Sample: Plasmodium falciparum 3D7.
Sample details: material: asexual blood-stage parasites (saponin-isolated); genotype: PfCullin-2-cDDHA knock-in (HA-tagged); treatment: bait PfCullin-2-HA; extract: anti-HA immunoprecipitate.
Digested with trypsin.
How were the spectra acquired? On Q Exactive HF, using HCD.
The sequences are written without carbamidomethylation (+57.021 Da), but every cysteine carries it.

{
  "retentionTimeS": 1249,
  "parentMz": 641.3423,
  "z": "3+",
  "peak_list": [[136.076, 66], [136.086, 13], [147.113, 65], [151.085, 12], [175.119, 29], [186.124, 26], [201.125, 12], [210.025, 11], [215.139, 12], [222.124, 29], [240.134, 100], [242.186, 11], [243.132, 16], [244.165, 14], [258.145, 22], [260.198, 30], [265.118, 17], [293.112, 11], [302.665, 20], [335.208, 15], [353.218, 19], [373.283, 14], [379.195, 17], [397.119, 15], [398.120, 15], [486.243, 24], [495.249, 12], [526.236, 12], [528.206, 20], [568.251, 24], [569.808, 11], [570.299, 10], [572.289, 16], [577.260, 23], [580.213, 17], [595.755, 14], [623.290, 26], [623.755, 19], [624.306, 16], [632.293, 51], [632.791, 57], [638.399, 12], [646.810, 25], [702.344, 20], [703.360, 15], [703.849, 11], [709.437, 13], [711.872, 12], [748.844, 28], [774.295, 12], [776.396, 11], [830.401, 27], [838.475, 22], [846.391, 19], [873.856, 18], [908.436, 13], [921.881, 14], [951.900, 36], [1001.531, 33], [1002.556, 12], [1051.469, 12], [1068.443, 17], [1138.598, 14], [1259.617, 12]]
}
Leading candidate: EKIENGLHYEAHQLIK
Match probability: 99%
Mods: none
Elemental formula: C86H136N24O26
Theoretical neutral mass: 1921.0058 Da
Mass error: -0.4 ppm
Source protein: Uncharacterized protein (PF3D7_1438600, Q8IL82)
Protein positions: 14-29
Taxon: Plasmodium falciparum
Observed mass: 1921.005 Da
What each peak is: {"136.076": "immonium Y", "147.113": "y1", "240.134": "b2-H2O", "242.186": "y2-H2O", "258.145": "b2", "260.198": "y2", "353.218": "b3-H2O", "373.283": "y3", "569.808": "y9 2+", "638.399": "y5", "702.344": "b12-H2O 2+", "703.360": "y12-NH3 2+", "709.437": "y6", "711.872": "y12 2+", "776.396": "y13 2+", "838.475": "y7", "1001.531": "y8", "1138.598": "y9"}